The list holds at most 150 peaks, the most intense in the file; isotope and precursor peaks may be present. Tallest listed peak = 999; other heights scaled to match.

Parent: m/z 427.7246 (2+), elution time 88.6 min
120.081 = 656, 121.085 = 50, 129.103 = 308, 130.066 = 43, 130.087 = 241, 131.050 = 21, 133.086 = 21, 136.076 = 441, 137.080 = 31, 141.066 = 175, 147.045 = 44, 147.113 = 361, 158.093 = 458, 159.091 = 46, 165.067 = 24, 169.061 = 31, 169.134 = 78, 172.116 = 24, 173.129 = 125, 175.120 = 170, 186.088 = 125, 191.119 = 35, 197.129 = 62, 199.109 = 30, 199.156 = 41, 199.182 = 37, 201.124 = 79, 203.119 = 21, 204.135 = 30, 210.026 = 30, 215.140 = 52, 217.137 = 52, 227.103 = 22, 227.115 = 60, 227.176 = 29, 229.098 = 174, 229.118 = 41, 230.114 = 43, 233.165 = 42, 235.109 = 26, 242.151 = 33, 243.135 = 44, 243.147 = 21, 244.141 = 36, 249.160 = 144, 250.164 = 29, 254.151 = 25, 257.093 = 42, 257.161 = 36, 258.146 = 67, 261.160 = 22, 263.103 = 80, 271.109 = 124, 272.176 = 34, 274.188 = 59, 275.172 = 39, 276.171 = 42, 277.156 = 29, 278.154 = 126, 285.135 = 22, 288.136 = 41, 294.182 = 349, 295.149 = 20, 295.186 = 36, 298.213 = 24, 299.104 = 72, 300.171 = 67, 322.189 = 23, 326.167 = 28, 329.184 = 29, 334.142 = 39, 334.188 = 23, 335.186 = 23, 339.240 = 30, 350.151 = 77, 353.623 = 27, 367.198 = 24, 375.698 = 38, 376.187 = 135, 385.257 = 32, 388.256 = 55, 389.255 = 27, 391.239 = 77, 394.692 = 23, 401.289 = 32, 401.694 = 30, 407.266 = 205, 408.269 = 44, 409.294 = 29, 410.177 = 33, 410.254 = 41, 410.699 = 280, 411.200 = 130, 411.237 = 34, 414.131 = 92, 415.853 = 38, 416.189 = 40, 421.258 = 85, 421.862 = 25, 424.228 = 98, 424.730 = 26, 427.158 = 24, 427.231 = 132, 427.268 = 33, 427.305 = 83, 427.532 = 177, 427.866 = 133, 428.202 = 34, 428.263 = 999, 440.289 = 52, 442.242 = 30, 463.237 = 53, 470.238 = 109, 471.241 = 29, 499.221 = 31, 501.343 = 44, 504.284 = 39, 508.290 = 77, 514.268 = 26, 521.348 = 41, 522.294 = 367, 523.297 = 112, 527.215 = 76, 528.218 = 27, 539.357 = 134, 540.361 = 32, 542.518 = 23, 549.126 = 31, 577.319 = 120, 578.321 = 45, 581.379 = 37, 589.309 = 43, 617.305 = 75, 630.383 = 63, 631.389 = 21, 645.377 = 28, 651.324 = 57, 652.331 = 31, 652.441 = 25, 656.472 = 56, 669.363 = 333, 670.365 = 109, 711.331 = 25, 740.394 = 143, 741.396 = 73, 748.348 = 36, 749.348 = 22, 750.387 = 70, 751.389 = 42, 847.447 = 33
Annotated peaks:
y1: 147.113
y2: 294.182
y3: 407.266
y4: 522.294
y5: 669.363
y5^2: 335.186
y6: 740.394
b2: 186.088
y1-H2O: 129.103
y1-NH3: 130.087
y2-H2O: 276.171
y2-NH3: 277.156
y3-H2O: 389.255
y4-H2O: 504.284
b2-NH3: 169.061
a2: 158.093
internal AFD: 334.142
internal FDL: 376.187
immonium F: 120.081
immonium F iso1: 121.085
y2 iso1: 295.186
y3 iso1: 408.269
y4 iso1: 523.297
y5 iso1: 670.365
y6 iso1: 741.396
Best hit: NAFDLFK
Estimated probability: 0.99
Modifications: none | Formula: C41H59N9O11 | Monoisotopic mass: 853.4334 Da | Precursor error: +1.5 ppm | Explained intensity: 35% | Cleavages seen: 6 of 6 | Protein: M-phase phosphoprotein 8 (MPHOSPH8, Q99549) | Species: Homo sapiens | Neutral mass: 853.435 Da | Stretches of unproven order: none

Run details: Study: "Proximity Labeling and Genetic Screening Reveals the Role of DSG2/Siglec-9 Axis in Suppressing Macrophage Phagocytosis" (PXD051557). organism=Homo sapiens. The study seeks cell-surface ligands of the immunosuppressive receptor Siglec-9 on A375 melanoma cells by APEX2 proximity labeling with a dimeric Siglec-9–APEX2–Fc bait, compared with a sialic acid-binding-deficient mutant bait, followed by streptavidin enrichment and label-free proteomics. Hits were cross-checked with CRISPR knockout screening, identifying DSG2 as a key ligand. Protein digestion was performed with trypsin. Mass spectrometer Q Exactive, fragmentation HCD.